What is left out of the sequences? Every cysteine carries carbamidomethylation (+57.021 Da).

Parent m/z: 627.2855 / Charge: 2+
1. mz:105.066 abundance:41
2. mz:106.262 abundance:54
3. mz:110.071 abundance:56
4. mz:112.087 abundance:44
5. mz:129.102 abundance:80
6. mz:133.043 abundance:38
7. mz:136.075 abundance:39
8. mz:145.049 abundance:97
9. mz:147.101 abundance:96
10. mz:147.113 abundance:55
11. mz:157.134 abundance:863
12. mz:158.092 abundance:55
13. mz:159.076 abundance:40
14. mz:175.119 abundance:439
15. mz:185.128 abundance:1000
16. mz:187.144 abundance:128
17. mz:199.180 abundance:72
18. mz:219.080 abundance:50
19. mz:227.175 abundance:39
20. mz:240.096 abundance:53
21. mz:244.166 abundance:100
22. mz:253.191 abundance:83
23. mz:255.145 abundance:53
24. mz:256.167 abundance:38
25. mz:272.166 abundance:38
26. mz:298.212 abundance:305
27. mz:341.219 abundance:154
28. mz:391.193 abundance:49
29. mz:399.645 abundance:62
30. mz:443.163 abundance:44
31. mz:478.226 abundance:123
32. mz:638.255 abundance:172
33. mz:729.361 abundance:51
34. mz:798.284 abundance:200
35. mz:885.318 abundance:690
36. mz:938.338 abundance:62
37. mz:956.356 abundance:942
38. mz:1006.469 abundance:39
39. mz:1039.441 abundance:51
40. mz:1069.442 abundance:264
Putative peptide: ALIASCCSTDR
How sure: very strong, 99%
Close rivals: none in contention
Calculated monoisotopic mass: 1252.5540 Da | Share of listed intensity explained: 80% | Bond coverage: 8 of 10 | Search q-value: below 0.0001 | Source protein: Uncharacterized protein (CHLRE_04g217914v5, A0A2K3DTF4) | Species: Chlamydomonas reinhardtii | Precursor neutral mass: 1252.556 Da | Order taken from the database: A1-L2, T9-D10
Annotated peaks: b2 (185.128), y8 (956.356), a2 (157.134), y7 (885.318), y1 (175.119), b3 (298.212), y9 (1069.442), y6 (798.284), y5 (638.255), y4 (478.226), int(LI-CO) (199.180), y6 2+ (399.645), y8-H2O (938.338), y1-NH3 (158.092), y3 (391.193), imm. R-NH3 (112.087), y7 2+ (443.163), int(AS) (159.076), int(LI) (227.175), imm. C(cam) (133.043)

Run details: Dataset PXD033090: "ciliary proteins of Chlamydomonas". The material is from Chlamydomonas reinhardtii. Conditions of this sample: strain: 21gr (CC-1690, mt+); genotype: wild type; material: cilia. Peptides were produced with trypsin as the protease. Instrument used: Q Exactive HF. Fragmentation used: HCD.